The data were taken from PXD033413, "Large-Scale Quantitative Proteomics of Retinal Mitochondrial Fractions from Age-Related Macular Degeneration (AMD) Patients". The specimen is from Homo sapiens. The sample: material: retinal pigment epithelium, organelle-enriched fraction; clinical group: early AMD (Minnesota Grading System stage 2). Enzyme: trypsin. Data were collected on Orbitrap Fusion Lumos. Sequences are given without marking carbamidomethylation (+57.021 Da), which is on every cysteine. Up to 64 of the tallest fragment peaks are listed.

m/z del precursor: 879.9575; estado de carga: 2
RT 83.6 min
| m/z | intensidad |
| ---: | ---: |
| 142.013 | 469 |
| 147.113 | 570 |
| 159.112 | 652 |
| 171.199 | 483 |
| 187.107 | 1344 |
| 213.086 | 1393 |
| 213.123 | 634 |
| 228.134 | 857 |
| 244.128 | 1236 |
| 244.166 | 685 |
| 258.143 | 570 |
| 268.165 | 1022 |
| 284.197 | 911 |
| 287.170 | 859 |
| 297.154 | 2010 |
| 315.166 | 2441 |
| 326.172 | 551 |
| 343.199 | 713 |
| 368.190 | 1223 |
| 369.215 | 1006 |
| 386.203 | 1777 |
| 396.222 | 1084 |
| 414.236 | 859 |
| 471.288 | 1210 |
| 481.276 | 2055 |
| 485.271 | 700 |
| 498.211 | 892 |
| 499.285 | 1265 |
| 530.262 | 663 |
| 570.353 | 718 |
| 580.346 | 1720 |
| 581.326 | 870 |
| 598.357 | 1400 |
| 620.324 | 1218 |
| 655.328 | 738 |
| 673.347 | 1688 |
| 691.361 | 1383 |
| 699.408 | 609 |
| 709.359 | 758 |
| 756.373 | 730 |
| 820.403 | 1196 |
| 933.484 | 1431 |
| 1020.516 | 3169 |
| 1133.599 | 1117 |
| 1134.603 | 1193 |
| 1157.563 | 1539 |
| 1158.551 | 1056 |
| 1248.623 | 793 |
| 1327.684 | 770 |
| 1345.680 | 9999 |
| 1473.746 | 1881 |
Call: VSVGAPDLSLEASEGSIK
Estimated probability: 99%
Mods: none
Elemental formula: C75H127N19O29
Intensity explained: 60%
Bonds covered: 12 of 17
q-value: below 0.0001
Species: Homo sapiens
Fragment assignments:
- y13, 1345.680
- y10, 1020.516
- SVGA internal, 315.166
- y15, 1473.746
- y13++, 673.347
- y9, 933.484
- PD internal, 213.086
- y7, 691.361
- b2, 187.107
- SVG internal, 244.128
- y6, 620.324
- y8, 820.403
- y11 M+1, 1134.603
- y11, 1133.599
- b5-H2O, 396.222
- b3-H2O, 268.165
- b5, 414.236
- VGA internal, 228.134
- y12, 1248.623
- y13-H2O, 1327.684
- PDLSLE internal, 655.328
- b4, 343.199
- a2, 159.112
- GSI internal, 258.143
- y1, 147.113
- PDL internal, 326.172